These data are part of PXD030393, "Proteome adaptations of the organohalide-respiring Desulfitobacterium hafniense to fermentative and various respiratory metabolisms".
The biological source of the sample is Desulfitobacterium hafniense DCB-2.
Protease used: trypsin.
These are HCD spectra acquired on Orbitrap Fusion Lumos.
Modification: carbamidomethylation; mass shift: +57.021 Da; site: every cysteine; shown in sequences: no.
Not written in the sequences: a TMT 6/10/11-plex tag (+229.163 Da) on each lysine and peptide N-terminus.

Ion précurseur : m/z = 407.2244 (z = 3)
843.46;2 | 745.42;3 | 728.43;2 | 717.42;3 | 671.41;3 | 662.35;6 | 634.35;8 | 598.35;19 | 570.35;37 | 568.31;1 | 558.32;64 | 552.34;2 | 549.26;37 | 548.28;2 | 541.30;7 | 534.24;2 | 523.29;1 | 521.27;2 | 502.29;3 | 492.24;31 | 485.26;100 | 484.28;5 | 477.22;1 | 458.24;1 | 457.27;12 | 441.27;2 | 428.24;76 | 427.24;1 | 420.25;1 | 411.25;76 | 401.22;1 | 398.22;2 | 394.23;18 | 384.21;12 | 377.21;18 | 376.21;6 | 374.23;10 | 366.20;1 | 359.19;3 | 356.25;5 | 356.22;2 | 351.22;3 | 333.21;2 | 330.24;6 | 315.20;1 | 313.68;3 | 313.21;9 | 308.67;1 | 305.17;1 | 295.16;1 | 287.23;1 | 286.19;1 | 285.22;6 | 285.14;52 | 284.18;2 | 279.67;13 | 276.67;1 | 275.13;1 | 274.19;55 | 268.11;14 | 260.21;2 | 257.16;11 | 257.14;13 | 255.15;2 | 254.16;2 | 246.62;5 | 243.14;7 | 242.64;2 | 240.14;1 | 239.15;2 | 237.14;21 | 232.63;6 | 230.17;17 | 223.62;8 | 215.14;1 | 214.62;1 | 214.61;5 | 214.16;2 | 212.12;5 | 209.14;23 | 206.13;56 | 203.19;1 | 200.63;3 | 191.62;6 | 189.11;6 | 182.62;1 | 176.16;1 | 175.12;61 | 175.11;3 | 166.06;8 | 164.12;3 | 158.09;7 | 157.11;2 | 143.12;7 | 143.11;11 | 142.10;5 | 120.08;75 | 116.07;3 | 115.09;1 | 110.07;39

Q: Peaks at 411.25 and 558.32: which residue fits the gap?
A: The spacing comes out at 147.07. That corresponds to phenylalanine (F), residue mass 147.07.

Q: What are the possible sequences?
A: M[+15.9949]DGIFHVR 99%

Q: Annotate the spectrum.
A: Imm-H (110.07), Imm-F (120.08), y1-18 (157.11), y1-17 (158.09), y1 (175.12), y3^2 (206.13), HV-28 internal (209.14), cleaved tag (230.17), HV internal (237.14), FH-28 internal (257.14), y2-17 (257.16), y2 (274.19), y4^2 (279.67), FH internal (285.14), b1 (377.21), FHV internal (384.21), y3-17 (394.23), IFH internal (398.22), y3 (411.25), b2-64 (428.24), b3-64 (485.26), b2 (492.24), a3 (521.27), y4-17 (541.30), b3 (549.26), y4 (558.32), b4-64 (598.35), a4 (634.35), b4 (662.35), y5 (671.41), y6 (728.43), b5-64 (745.42), y7 (843.46)

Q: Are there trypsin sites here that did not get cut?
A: There are none.

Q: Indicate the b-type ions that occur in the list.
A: b1, b2, b3 and b4.

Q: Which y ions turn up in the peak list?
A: y1, y2, y3, y4, y5, y6 and y7.

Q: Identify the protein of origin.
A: Molybdopterin converting factor, subunit 2 (Dhaf_0984, B8FYF7), residues 79 to 86.